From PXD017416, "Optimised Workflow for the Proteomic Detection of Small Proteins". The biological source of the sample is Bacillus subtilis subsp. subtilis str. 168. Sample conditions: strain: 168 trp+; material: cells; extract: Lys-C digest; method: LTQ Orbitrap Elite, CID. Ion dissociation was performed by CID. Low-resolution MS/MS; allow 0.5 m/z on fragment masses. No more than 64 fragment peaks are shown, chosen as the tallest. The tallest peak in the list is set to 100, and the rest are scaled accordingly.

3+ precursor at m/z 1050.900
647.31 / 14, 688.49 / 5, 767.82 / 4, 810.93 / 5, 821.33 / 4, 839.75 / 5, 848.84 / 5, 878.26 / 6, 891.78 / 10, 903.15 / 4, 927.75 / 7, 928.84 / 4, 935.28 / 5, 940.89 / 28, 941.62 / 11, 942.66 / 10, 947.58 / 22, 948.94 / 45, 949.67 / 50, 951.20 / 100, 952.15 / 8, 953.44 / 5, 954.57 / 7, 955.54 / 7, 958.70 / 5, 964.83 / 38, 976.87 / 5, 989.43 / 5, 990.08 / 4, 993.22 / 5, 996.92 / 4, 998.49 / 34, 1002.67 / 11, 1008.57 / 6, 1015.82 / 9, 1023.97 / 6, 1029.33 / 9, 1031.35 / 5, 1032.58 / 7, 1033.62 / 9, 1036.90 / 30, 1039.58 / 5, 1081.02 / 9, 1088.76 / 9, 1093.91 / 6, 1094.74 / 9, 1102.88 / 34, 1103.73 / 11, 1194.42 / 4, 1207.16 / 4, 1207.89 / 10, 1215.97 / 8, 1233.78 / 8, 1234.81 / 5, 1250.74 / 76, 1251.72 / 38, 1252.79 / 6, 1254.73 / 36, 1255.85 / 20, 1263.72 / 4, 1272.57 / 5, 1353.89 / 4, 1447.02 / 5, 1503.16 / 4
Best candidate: unknown